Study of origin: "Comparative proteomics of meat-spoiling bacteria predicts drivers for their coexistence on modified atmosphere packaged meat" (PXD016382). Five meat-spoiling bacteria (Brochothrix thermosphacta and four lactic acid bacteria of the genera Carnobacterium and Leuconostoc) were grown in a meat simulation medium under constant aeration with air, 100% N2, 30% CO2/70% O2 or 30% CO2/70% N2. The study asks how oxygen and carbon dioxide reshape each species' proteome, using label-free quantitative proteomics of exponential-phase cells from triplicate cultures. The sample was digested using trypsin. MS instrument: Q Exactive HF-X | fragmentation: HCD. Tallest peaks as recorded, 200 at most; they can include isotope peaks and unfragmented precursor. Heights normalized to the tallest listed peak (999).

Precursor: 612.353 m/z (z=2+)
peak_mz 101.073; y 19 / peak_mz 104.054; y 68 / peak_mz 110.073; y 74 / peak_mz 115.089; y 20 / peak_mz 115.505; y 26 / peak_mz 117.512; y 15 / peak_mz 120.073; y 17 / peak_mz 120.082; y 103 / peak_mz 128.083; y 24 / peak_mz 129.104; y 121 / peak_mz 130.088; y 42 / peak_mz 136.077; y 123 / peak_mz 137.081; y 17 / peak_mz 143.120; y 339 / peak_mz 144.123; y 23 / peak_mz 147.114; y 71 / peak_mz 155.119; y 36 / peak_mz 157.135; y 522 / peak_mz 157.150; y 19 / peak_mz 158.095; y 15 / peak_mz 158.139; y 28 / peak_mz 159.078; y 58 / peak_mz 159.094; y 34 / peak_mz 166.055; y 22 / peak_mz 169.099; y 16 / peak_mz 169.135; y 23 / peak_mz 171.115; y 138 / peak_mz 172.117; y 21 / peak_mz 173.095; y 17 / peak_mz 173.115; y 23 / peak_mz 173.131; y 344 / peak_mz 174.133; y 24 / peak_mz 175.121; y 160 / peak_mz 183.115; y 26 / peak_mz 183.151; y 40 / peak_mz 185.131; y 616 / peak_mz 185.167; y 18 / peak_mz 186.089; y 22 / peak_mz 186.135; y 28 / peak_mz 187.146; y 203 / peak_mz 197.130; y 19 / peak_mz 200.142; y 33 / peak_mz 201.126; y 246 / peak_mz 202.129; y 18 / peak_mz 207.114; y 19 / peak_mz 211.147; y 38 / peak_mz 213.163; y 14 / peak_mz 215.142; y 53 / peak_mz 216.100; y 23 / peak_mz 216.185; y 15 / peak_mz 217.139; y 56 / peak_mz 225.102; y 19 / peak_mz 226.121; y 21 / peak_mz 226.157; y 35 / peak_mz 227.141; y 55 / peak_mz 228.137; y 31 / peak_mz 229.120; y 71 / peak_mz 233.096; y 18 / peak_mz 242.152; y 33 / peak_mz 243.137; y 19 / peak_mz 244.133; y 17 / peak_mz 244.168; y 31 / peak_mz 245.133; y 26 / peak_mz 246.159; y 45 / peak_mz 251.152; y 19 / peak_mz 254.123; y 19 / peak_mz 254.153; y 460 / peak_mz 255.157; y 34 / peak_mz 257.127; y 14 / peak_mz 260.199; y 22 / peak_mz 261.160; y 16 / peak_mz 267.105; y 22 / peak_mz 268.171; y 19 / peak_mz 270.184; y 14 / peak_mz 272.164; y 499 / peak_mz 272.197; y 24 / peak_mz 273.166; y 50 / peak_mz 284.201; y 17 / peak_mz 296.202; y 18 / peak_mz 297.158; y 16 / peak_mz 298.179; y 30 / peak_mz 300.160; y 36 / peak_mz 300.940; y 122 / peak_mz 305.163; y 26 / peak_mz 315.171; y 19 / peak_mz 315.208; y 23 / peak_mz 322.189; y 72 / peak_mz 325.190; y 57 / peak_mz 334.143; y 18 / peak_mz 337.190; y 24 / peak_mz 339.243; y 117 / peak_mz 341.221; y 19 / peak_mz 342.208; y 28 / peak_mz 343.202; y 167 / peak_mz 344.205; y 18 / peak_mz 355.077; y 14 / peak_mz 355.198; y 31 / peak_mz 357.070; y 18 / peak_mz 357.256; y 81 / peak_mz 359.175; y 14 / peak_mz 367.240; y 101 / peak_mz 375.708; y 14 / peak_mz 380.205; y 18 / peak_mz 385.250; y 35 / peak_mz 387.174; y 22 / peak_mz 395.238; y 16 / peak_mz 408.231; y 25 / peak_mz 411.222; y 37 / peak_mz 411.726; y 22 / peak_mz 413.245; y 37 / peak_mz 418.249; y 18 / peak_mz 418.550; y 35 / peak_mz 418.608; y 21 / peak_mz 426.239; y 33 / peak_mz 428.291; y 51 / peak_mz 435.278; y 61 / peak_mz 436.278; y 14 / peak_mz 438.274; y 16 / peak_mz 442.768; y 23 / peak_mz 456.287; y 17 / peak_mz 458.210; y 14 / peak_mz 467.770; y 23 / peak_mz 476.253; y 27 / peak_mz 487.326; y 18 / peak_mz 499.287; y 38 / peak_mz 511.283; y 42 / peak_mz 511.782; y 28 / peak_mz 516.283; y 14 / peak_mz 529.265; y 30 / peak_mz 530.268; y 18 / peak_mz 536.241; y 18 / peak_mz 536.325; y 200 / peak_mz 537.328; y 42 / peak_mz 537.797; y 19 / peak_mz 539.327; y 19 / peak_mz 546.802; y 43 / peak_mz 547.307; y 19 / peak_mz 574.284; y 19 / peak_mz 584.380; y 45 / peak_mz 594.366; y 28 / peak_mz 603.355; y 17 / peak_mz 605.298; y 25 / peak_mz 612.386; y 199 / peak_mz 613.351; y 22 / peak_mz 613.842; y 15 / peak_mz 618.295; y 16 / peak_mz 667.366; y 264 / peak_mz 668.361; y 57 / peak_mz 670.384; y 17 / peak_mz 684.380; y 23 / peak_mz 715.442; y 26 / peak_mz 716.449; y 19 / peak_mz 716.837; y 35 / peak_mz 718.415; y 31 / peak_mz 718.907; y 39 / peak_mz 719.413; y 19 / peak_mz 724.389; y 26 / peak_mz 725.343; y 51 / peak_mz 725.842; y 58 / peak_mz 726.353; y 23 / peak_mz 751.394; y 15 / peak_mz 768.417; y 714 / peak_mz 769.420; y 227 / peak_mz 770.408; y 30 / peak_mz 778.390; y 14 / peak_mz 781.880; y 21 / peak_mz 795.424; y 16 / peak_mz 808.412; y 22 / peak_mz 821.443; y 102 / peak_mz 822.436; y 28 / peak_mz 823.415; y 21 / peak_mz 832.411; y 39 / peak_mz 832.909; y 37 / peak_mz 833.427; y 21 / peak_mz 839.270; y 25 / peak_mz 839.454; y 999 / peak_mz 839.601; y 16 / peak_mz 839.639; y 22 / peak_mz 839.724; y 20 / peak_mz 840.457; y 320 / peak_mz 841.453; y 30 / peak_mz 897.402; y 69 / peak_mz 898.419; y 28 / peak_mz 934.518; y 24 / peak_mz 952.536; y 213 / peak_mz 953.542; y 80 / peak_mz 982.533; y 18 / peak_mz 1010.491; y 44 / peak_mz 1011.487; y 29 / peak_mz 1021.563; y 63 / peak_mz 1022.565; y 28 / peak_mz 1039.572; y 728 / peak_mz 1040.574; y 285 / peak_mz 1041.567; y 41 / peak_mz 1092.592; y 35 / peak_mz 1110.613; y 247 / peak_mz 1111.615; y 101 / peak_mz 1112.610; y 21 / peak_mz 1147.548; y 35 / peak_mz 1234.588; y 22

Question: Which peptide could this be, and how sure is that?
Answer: IASLATMTIFR
How sure: 99%

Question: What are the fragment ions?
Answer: 175.121 -> y1; 322.189 -> y2; 435.278 -> y3; 536.325 -> y4; 667.366 -> y5; 768.417 -> y6; 839.454 -> y7; 952.536 -> y8; 1039.572 -> y9; 1110.613 -> y10; 185.131 -> b2; 272.164 -> b3; 385.250 -> b4; 456.287 -> b5; 158.095 -> y1-NH3; 305.163 -> y2-NH3; 418.249 -> y3-NH3; 751.394 -> y6-NH3; 375.708 -> y6-H2O++; 821.443 -> y7-H2O; 822.436 -> y7-NH3; 411.222 -> y7-H2O++; 467.770 -> y8-H2O++; 1021.563 -> y9-H2O; 511.283 -> y9-H2O++; 1092.592 -> y10-H2O; 546.802 -> y10-H2O++; 254.153 -> b3-H2O; 367.240 -> b4-H2O; 438.274 -> b5-H2O; 539.327 -> b6-H2O; 157.135 -> a2; 244.168 -> a3; 357.256 -> a4; 428.291 -> a5; 159.078 -> AS internal; 173.095 -> AT internal; 173.131 -> SL-CO internal; 183.115 -> SL-H2O internal; 187.146 -> TI-CO internal; 197.130 -> TI-H2O internal; 201.126 -> SL internal; 215.142 -> TI internal; 233.096 -> TM internal; 343.202 -> ASLA internal; 104.054 -> immonium M; 120.082 -> immonium F; 158.139 -> a2 M+1; 174.133 -> SL-CO internal M+1; 186.135 -> b2 M+1; 202.129 -> SL internal M+1; 255.157 -> b3-H2O M+1; 273.166 -> b3 M+1; 344.205 -> ASLA internal M+1; 411.726 -> y7-H2O++ M+1; 436.278 -> y3 M+1; 511.782 -> y9-H2O++ M+1; 537.328 -> y4 M+1; 547.307 -> y10-H2O++ M+1; 769.420 -> y6 M+1; 953.542 -> y8 M+1; 1022.565 -> y9-H2O M+1; 1040.574 -> y9 M+1; 1111.615 -> y10 M+1; 1112.610 -> y10 M+2

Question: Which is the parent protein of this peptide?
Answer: Ribose ABC transporter permease (rbsC, A0AB35FYP8, Leuconostoc gelidum), residues 134 to 144 (shared; other genes: 1).